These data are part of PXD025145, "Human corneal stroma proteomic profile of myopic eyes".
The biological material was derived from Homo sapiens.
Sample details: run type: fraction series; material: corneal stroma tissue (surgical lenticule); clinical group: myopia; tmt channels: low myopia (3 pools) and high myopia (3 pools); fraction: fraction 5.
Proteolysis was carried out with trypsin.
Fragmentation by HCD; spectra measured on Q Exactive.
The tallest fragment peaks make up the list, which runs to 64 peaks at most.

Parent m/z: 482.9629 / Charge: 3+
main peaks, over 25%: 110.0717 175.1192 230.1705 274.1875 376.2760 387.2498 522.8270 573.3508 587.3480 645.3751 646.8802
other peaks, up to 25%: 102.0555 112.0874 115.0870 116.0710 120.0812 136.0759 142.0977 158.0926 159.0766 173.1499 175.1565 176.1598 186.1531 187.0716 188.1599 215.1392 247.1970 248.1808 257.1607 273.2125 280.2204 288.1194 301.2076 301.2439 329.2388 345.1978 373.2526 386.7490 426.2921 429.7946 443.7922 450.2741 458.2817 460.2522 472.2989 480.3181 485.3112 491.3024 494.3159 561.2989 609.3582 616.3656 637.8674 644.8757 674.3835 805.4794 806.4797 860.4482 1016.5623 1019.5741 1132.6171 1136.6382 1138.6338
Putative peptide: (+229.16)-K(+229.16)GEITGEVR (confidence 75%) or (+229.16)-K(+229.16)GELTGEVR (confidence 25%)
Measured neutral mass: 1445.867 Da
Peak identities (first sequence):
* 102.06 = imm(E)
* 112.09 = imm(R-NH3)
* 158.09 = y1-NH3
* 175.12 = y1
* 230.17 = intact tag
* 257.16 = y2-NH3
* 274.19 = y2
* 288.12 = internal TGE
* 387.25 = b3 2+
* 443.79 = b4 2+
* 460.25 = y4
* 485.31 = b5-H2O 2+
* 494.32 = b5 2+
* 522.83 = b6 2+
* 561.30 = y5
* 587.35 = b7 2+
* 674.38 = y6
* 860.45 = y8